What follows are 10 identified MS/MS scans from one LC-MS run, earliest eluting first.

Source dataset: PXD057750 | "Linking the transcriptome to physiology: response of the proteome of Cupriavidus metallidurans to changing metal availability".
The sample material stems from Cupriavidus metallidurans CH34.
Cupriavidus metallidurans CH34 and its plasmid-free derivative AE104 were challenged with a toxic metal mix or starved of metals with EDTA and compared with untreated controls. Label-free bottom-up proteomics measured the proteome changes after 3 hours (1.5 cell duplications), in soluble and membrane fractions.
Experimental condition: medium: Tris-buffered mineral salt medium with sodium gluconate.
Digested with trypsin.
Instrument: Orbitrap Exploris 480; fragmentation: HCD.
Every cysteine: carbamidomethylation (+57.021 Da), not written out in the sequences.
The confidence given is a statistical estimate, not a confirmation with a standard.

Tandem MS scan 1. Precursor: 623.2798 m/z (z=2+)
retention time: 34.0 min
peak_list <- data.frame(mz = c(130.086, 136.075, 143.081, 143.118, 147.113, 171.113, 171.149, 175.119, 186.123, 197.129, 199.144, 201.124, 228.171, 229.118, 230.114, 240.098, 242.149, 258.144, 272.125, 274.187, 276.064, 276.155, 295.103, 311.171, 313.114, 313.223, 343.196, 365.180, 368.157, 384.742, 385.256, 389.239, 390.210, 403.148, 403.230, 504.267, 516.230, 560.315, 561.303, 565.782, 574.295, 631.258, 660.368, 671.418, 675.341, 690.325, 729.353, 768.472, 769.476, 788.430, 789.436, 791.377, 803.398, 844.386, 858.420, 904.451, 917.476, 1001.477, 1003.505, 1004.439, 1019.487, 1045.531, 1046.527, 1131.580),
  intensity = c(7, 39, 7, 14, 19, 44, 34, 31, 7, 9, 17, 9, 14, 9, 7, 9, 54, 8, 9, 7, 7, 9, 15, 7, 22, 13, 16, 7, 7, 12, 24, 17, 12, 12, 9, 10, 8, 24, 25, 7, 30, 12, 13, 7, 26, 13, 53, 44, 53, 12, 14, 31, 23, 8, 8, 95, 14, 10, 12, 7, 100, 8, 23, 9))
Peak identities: b2 = 143.081 | y1 = 175.119 | b3 = 242.149 | y7²⁺ = 365.180 | y3 = 403.230 | y7 = 729.353 | y8 = 844.386
Leading candidate: AAVCDPGGDLDR
ID confidence: high, 90%
Probably co-isolated: VKDLTDADLEK [z=2] - y1 = 147.113 | b2 = 228.171 | y2 = 276.155 | b3 = 343.196 | y3 = 389.239 | y4 = 504.267 | y7 = 791.377 | b8 = 858.420 | y9 = 1019.487

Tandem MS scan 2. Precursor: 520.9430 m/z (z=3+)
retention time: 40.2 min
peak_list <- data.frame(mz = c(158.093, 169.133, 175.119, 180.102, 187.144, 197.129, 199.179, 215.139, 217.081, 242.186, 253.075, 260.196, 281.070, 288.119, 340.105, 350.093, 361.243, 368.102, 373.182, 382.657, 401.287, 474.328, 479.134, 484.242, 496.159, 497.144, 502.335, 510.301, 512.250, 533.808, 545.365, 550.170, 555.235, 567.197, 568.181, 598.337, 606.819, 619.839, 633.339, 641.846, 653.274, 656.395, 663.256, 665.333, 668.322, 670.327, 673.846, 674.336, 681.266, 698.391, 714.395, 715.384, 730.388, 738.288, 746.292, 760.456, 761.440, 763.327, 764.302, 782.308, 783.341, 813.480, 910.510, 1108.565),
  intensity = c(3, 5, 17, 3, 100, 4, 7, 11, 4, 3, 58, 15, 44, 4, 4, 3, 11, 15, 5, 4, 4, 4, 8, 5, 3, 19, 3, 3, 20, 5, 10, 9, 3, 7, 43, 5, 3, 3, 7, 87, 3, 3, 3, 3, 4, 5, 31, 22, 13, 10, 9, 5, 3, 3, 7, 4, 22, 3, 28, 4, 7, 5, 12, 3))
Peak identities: y1-NH3 = 158.093 | y1 = 175.119 | a2 = 187.144 | b2-H2O = 197.129 | b2 = 215.139 | internal SER = 373.182 | y3 = 401.287 | y4 = 502.335 | y11-CH4SO²⁺ = 641.846 | y11-NH3²⁺ = 665.333 | y11²⁺ = 673.846 | y12-CH4SO²⁺ = 698.391 | y12²⁺ = 730.388 | y8-CH4SO = 910.510
Leading candidate: TLSERPNNM(ox)TLLR
ID confidence: high, 90%

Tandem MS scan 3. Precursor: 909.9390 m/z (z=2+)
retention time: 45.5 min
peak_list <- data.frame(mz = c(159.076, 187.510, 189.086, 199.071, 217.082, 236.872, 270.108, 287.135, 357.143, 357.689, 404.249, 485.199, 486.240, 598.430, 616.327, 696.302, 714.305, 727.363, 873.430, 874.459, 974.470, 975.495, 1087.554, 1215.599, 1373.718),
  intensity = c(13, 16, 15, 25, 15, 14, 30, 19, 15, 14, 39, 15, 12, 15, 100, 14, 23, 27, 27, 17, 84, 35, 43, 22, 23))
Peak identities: internal GT = 159.076 | a2 = 189.086 | b2-H2O = 199.071 | b2 = 217.082 | b3-H2O = 270.108 | internal GTQ = 287.135 | y4 = 404.249 | b6-H2O = 485.199 | y6 = 616.327 | b8-H2O = 714.305 | y7-NH3 = 727.363 | y8 = 873.430 | y9 = 974.470 | y10 = 1087.554 | y11 = 1215.599 | y13 = 1373.718
Leading candidate: DTAGTGTQITEQPDGSLK
ID confidence: high, 90%

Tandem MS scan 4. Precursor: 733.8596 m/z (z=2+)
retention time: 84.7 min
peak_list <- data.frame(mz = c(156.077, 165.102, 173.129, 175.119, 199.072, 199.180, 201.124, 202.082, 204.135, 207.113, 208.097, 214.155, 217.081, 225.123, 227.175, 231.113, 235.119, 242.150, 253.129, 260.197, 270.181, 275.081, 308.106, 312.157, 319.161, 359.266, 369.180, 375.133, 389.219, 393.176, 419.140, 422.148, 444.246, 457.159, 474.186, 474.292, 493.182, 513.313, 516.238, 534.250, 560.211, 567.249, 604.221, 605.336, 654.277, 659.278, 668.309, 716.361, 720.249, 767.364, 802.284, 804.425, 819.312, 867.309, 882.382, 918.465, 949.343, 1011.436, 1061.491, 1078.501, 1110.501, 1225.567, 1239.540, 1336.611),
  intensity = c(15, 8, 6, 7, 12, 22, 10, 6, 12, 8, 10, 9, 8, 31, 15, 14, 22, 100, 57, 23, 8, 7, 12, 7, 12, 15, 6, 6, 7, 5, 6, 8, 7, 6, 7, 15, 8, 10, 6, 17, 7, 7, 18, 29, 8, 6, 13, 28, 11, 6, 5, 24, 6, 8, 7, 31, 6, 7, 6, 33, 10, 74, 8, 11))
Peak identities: a2 = 214.155 | b2-NH3 = 225.123 | b2 = 242.150 | y2 = 260.197 | internal CN = 275.081 | internal FC = 308.106 | y3 = 359.266 | internal QMD = 375.133 | b3 = 389.219 | internal FCN = 422.148 | y4 = 474.292 | y5 = 605.336 | y11-H2O²⁺ = 668.309 | y6-NH3 = 716.361 | y7 = 804.425 | y8 = 918.465 | y9 = 1078.501 | y10 = 1225.567 | y11-NH3 = 1336.611
Leading candidate: IQFCNAQMDVLK
ID confidence: very high, 99%

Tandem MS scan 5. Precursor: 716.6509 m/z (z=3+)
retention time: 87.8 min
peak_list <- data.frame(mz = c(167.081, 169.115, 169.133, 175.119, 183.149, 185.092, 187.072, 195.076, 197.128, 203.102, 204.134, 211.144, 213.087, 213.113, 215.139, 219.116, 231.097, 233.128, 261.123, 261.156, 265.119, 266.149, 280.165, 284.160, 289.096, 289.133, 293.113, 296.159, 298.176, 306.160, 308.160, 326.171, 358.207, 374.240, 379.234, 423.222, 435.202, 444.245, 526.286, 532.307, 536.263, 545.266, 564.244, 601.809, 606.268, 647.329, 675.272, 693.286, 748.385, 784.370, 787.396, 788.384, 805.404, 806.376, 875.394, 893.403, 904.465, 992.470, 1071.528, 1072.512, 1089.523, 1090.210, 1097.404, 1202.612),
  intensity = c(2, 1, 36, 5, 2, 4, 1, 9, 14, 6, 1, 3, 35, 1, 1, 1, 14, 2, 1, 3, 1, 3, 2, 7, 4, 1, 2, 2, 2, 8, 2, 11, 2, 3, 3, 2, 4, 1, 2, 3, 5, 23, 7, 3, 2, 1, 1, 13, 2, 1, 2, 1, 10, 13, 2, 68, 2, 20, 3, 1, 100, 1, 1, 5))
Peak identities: y2 = 204.134 | y3 = 261.156 | y4 = 374.240 | y6 = 532.307 | b5 = 606.268 | y7 = 647.329 | y8 = 748.385 | y9-H2O = 787.396 | y9-NH3 = 788.384 | y9 = 805.404 | y10 = 904.465 | b9 = 1097.404
Leading candidate: AVCQFCDTDFVGTDGTLGGK
ID confidence: high, 90%
Probably co-isolated: ETLPVSLEEEMR [z=2] - y1 = 175.119 | b2 = 231.097 | y2 = 306.160 | y3 = 435.202 | y4 = 564.244 | y5 = 693.286 | y7 = 893.403 | y8 = 992.470 | y9 = 1089.523 | y10 = 1202.612

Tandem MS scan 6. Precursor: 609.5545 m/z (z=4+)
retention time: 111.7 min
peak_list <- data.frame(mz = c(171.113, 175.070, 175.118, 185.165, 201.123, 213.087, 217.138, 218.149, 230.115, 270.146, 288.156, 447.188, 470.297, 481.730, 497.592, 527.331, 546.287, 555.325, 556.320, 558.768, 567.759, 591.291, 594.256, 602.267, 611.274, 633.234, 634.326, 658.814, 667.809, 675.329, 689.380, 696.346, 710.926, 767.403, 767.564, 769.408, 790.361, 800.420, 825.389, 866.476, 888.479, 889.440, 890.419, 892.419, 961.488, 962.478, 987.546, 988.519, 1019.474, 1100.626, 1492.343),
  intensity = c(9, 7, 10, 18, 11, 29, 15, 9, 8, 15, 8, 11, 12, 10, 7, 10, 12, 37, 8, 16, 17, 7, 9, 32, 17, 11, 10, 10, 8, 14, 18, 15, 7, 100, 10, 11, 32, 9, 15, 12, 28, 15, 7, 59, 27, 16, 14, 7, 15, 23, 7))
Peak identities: y1 = 175.118 | b8²⁺ = 447.188 | y4 = 546.287 | b10²⁺ = 567.759 | b11-H2O²⁺ = 602.267 | b11²⁺ = 611.274 | b12-H2O²⁺ = 658.814 | b12²⁺ = 667.809 | y5 = 675.329 | y6 = 790.361 | y15-H2O²⁺ = 888.479 | y7 = 889.440
Leading candidate: NHGGFEHNLQSLLVVDELEER
ID confidence: high, 90%

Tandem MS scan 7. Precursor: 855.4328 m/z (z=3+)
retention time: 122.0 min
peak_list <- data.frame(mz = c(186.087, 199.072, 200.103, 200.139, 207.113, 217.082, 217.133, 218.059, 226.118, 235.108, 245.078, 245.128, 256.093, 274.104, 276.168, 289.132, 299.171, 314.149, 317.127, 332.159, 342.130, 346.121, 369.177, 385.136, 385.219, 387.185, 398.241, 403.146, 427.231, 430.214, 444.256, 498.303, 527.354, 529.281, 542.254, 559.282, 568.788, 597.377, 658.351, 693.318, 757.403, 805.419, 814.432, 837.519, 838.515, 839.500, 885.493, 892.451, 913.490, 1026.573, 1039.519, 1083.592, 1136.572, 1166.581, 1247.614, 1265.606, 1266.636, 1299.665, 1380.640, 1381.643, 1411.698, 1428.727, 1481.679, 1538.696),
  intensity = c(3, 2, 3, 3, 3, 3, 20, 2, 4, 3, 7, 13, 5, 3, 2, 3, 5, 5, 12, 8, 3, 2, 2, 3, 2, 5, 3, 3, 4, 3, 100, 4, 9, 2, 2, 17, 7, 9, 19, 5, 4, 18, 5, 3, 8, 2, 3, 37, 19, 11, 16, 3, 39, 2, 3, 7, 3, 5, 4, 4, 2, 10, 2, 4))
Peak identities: internal GQ = 186.087 | internal TD-H2O = 199.072 | b2 = 200.139 | internal FS-CO = 207.113 | internal TD = 217.082 | internal PF-CO = 217.133 | internal CG = 218.059 | internal FS = 235.108 | internal DE = 245.078 | internal PF = 245.128 | internal GTD-H2O = 256.093 | internal GTD = 274.104 | y2 = 276.168 | internal GQL = 299.171 | internal PFS-H2O = 314.149 | internal VCG = 317.127 | internal PFS = 332.159 | internal DEP = 342.130 | internal TDE = 346.121 | b4 = 385.219 | internal LGTD = 387.185 | internal GQLV = 398.241 | internal GTDE = 403.146 | y4-NH3 = 427.231 | internal LVCG = 430.214 | y4 = 444.256 | b5 = 498.303 | y5-NH3 = 542.254 | y5 = 559.282 | y10²⁺ = 568.788 | b6 = 597.377 | y6 = 658.351 | internal PFSFVD = 693.318 | b7 = 757.403 | y7 = 805.419 | a9 = 885.493 | y8 = 892.451 | b9 = 913.490 | b10 = 1026.573 | y9 = 1039.519 | b11 = 1083.592 | y10 = 1136.572 | y11-H2O = 1247.614 | y11 = 1265.606 | b13 = 1299.665 | y12 = 1380.640 | y12 isotope = 1381.643 | b14-NH3 = 1411.698 | b14 = 1428.727 | y13 = 1481.679 | y14 = 1538.696
Leading candidate: AKGQLVCGVLGTDEPFSFVDPATR
ID confidence: very high, 99%

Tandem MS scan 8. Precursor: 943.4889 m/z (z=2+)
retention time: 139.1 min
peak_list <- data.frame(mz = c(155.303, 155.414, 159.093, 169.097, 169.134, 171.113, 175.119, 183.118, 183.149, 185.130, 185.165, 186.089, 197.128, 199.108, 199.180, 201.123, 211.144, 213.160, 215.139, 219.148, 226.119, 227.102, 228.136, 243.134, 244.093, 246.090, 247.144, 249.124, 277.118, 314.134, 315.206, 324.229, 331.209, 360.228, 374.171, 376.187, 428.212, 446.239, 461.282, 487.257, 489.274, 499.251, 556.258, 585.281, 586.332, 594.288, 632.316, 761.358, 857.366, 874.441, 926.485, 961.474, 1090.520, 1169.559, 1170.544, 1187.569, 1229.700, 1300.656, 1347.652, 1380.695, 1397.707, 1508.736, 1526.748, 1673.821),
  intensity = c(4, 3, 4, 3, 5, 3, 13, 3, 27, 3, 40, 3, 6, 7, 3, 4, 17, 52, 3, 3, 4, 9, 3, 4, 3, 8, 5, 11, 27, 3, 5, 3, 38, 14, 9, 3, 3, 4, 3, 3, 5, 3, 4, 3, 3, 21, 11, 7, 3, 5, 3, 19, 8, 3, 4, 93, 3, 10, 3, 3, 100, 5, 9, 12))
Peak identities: immonium W = 159.093 | y1 = 175.119 | internal PL-CO = 183.149 | a2 = 185.165 | internal EP-CO = 199.108 | internal SL = 201.123 | internal PL = 211.144 | b2 = 213.160 | internal LE-CO = 215.139 | internal VF-CO = 219.148 | internal EP = 227.102 | internal LE = 243.134 | internal VF = 247.144 | internal FE-CO = 249.124 | internal FE = 277.118 | internal PES = 314.134 | y3 = 331.209 | b3 = 360.228 | internal FEP = 374.171 | internal VFE = 376.187 | y4 = 446.239 | internal FEPL = 487.257 | b4 = 489.274 | internal PESLE = 556.258 | y10-H2O²⁺ = 585.281 | y10²⁺ = 594.288 | y5 = 632.316 | y6 = 761.358 | y7 = 874.441 | y8 = 961.474 | y9 = 1090.520 | y10-H2O = 1169.559 | y10-NH3 = 1170.544 | y10 = 1187.569 | y11 = 1300.656 | y12 = 1397.707 | y13-H2O = 1508.736 | y13 = 1526.748 | y14 = 1673.821
Leading candidate: LVFEPLPESLEWDGVR
ID confidence: very high, 99%

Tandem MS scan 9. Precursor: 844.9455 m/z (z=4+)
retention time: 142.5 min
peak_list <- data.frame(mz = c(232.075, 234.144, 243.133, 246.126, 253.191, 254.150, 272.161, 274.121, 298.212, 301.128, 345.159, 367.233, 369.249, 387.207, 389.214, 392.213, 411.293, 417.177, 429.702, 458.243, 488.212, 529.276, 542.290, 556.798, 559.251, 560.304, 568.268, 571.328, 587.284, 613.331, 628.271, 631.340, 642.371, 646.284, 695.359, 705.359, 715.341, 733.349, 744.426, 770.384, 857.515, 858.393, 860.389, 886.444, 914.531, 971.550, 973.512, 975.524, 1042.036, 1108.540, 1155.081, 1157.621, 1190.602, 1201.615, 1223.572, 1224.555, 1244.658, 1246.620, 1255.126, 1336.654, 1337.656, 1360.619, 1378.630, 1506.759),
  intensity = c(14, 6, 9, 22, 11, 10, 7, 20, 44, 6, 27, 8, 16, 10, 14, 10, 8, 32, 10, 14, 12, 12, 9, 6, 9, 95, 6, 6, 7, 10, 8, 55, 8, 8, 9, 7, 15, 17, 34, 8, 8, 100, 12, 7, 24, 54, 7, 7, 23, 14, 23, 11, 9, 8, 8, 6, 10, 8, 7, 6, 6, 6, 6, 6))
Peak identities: b3 = 298.212 | internal LAC = 345.159 | internal AILA = 369.249 | internal CLI = 387.207 | y3 = 389.214 | b4 = 411.293 | y8²⁺ = 429.702 | internal ILAC = 458.243 | b6 = 642.371 | y21³⁺ = 770.384 | y8 = 858.393 | y16²⁺ = 886.444 | y19²⁺ = 1042.036 | y10 = 1108.540 | y21²⁺ = 1155.081 | y22²⁺ = 1190.602 | y11 = 1223.572 | y23-NH3²⁺ = 1246.620 | y23²⁺ = 1255.126 | y12 = 1336.654 | y12 isotope = 1337.656 | y14 = 1506.759
Leading candidate: LAILACLIEAPEPLTHQAVIDHLPAEGDVDR
ID confidence: high, 90%
Probably co-isolated: TVAEQGFPGFDAASWGGLLAPAGTSK [z=3] - y2 = 234.144 | b3 = 272.161 | y4 = 392.213 | y6 = 560.304 | y7 = 631.340 | b7 = 733.349 | y8 = 744.426 | y9 = 857.515 | y10 = 914.531 | y11 = 971.550 | b14 = 1378.630

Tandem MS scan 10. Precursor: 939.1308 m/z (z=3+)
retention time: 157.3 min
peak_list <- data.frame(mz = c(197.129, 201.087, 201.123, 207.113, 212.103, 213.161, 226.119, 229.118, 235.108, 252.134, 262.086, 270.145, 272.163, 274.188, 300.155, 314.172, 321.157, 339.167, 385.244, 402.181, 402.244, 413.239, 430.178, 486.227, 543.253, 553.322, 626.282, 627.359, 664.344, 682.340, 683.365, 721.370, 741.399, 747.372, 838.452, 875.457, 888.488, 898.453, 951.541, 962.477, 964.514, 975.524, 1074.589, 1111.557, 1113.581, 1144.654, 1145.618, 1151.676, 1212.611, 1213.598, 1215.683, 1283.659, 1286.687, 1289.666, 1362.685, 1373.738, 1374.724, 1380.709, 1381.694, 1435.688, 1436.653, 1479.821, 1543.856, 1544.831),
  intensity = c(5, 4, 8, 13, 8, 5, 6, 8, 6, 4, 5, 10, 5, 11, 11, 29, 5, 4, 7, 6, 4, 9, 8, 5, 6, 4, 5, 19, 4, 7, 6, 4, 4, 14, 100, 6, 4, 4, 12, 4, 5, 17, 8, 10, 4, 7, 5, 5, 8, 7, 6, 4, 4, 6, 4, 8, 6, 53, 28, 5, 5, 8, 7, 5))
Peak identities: internal VP = 197.129 | a2 = 207.113 | internal PN = 212.103 | internal LV = 213.161 | internal PQ = 226.119 | b2 = 235.108 | internal PAT-H2O = 252.134 | internal TC = 262.086 | internal PAT = 270.145 | y3 = 402.244 | internal PATC = 430.178 | y5 = 627.359 | internal PNPQNL = 664.344 | y12-NH3²⁺ = 682.340 | y6 = 741.399 | y7 = 838.452 | y8 = 951.541 | y9 = 1111.557 | y10 = 1212.611 | y11 = 1283.659 | y12-H2O = 1362.685 | y12 = 1380.709 | b13 = 1435.688
Leading candidate: SFDTFGPMGPWLVPATCIPNPQNLR
ID confidence: high, 90%
Probably co-isolated: LAEVIEGADIFLGLSAAGVLKPEM(ox)VQK [z=3] - b3 = 314.172 | b4 = 413.239 | y6 = 747.372 | b9 = 898.453 | y11 = 1215.683 | y15 = 1543.856